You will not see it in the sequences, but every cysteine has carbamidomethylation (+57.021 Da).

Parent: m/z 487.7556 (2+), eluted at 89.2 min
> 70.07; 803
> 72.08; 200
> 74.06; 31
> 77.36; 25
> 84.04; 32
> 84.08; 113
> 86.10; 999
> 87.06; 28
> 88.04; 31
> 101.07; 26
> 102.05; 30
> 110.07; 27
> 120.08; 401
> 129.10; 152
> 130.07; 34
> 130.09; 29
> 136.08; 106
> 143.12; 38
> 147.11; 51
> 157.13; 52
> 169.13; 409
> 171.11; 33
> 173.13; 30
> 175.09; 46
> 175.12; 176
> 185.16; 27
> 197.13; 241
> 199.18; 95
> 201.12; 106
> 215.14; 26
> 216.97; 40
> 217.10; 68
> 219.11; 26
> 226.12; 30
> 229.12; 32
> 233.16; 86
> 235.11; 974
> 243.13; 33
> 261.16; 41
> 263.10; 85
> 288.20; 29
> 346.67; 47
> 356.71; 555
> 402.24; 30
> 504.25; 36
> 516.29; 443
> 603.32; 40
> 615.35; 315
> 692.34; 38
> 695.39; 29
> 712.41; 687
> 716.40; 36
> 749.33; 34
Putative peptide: DFPVNNLR
Conf.: 99%
Could also be: none
Molecular formula: C43H67N13O13; Precursor mass error: -1.5 ppm; Bond coverage: 6 of 7; Protein match: aspartate-semialdehyde dehydrogenase (ASDH, B8BYC9); Position in protein: 29-36; Stretches of unproven order: D1-F2
Assignments: 70.07 [imm P], 72.08 [imm V], 86.10 [imm L/I], 87.06 [imm N], 88.04 [a1], 120.08 [imm F], 169.13 [internal-PV-CO], 175.12 [y1], 197.13 [internal-PV], 235.11 [a2], 263.10 [b2], 288.20 [y2], 356.71 [y6^2], 402.24 [y3], 516.29 [y4], 615.35 [y5], 695.39 [y6-NH3], 712.41 [y6]

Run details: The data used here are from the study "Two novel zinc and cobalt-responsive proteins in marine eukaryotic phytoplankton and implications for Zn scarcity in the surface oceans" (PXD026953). Recorded for this sample: organism: Thalassiosira pseudonana; strain: CCMP1335; material: whole cells; treatment: zinc added (no cobalt); time: log phase; medium: EDTA-buffered trace metal seawater medium. Protease used: trypsin. Acquisition instrument: Q Exactive.